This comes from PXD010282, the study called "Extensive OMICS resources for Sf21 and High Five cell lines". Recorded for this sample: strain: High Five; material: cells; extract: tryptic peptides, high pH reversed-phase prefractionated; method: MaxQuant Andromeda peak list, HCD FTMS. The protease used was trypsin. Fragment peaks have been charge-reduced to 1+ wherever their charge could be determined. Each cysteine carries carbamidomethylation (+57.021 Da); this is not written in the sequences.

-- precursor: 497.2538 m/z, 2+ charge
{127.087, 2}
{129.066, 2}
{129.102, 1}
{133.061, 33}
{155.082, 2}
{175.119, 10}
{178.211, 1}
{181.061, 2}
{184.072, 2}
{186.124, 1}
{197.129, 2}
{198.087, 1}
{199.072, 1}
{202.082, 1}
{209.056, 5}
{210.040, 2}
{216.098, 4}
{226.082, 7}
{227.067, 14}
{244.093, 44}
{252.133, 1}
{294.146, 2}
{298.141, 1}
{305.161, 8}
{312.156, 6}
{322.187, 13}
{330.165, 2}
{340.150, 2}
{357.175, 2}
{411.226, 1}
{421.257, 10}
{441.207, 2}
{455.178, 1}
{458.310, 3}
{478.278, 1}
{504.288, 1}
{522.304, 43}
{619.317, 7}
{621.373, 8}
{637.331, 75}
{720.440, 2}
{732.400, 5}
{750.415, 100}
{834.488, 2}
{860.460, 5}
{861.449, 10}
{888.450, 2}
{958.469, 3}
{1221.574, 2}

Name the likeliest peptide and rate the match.
DQLDTVFR - 99%

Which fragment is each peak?
750.415 is y6, 637.331 is y5, 244.093 is b2, 522.304 is y4, 227.067 is b2-NH3, 322.187 is y2, 861.449 is y7-NH3, 175.119 is y1, 421.257 is y3, 305.161 is y2-NH3, 619.317 is y5-H2O, 226.082 is b2-H2O, 312.156 is internal LDT-H2O, 860.460 is y7-H2O, 732.400 is y6-H2O, 216.098 is a2, 357.175 is b3, 340.150 is b3-NH3, 330.165 is internal LDT, 455.178 is b4-NH3

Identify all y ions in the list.
y1, y2, y3, y4, y5 and y6.

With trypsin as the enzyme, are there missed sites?
There are none.

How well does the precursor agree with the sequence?
Taking 497.2536 as the calculated m/z, the error equals +0.3 ppm.